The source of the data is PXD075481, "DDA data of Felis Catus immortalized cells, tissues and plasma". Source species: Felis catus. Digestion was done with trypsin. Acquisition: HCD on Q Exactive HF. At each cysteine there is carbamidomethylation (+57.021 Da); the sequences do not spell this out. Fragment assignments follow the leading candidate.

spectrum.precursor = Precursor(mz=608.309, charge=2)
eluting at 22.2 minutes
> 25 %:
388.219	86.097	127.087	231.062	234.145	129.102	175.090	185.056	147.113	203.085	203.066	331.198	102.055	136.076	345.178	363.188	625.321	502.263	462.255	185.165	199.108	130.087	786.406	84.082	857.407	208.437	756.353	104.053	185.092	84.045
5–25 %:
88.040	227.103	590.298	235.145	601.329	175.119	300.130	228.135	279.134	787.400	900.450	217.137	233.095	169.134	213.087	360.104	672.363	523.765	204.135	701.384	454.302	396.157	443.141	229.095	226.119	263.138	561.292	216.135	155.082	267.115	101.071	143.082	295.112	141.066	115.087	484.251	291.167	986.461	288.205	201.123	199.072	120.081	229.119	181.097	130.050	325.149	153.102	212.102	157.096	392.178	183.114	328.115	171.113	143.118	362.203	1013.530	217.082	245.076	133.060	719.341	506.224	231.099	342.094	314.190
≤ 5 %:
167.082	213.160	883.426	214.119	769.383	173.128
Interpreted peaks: y4 (388.219), imm(L/I) (86.097), y1-H2O (129.102), a2 (175.090), y1 (147.113), b2 (203.085), y5 (502.263), y1-NH3 (130.087), y8 (786.406), imm(K-NH3) (84.082), imm(M) (104.053), y6 (601.329), int(NNA) (300.130), y9 (900.450), y7 (672.363), y2 (204.135), y5-H2O (484.251), y3 (291.167), y10 (1013.530), y9-NH3 (883.426), y8-NH3 (769.383)
Possible sequences:
* AMLNNAVNPSGK | 99%
Mods: none
Chemical formula: C50H86N16O17S
Calculated monoisotopic mass: 1214.6078 Da
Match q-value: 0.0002
Protein: Protein HTATIP2 (HTATIP2, A0ABI7Z7N9)
Protein positions: 259-270
Precursor neutral mass: 1214.603 Da
Stretches of unproven order: A1-M2